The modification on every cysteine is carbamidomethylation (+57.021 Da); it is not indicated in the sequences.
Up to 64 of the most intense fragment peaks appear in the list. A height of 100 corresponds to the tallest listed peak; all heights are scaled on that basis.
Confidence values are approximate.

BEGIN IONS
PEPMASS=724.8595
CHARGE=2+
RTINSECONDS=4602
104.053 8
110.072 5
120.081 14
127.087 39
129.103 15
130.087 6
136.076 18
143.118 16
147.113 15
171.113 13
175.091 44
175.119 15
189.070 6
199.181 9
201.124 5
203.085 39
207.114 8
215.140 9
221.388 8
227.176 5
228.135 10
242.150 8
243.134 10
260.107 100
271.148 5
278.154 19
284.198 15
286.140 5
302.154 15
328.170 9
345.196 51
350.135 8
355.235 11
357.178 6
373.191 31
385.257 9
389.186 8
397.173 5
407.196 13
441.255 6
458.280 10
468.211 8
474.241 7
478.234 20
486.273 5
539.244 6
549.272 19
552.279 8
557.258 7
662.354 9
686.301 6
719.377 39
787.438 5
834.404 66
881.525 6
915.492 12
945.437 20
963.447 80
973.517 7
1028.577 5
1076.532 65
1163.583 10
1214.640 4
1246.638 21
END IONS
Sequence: AMGLLEN[Deamidated]GLAAEMK
How sure: firm, 99%
Mods: deamidation on N7; Theoretical neutral mass: 1447.7051 Da; Precursor mass error: -0.4 ppm; Intensity explained: 76%; Cleavages seen: 12 of 13; Taxon: Homo sapiens; Precursor neutral mass: 1447.704 Da; Residues whose order the peaks leave open: A1-M2
Peak labels:
  260.107 b3
  963.447 y9
  834.404 y8
  1076.532 y10
  345.196 a4
  175.091 a2
  203.085 b2
  719.377 y7
  373.191 b4
  1246.638 y12
  945.437 y9-H2O
  478.234 y4
  278.154 y2
  549.272 y5
  143.118 int GL-CO
  302.154 int MGL
  284.198 int GLL
  147.113 y1
  129.103 y1-H2O
  407.196 y3
  171.113 int GL
  458.280 a5
  243.134 int LE
  662.354 y6
  215.140 int LE-CO
  199.181 int LL-CO
  104.053 imm M
  242.150 int GLA
  389.186 y3-H2O
  130.087 y1-NH3
  357.178 int N[Deamidated]GLA
  189.070 int MG
  227.176 int LL
  286.140 int N[Deamidated]GL
  486.273 b5

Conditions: This sample is of Homo sapiens origin. Experimental condition: material: kidney tissue; method: LC-MS/MS, Q Exactive HF. Proteolysis was carried out with trypsin. Fragmentation technique: HCD.